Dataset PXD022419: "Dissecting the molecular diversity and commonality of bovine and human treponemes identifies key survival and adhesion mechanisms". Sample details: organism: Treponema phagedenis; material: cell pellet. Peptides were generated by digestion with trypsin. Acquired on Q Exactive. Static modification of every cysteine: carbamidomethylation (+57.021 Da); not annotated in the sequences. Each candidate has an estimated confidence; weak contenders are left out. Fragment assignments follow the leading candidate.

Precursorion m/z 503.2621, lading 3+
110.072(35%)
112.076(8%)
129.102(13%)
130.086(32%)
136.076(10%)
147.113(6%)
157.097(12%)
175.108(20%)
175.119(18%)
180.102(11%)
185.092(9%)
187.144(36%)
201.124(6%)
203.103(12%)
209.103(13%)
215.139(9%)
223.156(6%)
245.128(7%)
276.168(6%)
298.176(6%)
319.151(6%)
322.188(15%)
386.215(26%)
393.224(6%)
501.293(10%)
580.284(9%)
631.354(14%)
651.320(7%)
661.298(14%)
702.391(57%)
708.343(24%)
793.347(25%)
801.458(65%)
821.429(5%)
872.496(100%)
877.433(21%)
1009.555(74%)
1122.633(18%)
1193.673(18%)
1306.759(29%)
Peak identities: 110.07 is Imm-H; 175.12 is y1; 298.18 is b3-CH4SO; 631.35 is b6; 877.43 is y8
Call: LM(ox)TVAVPPQHADGR
Reliability: 40%
Next best: ADVQESYKNLVNK (confidence 5%)
The evidence is split between these peptides.
Neutral mass: 1506.764 Da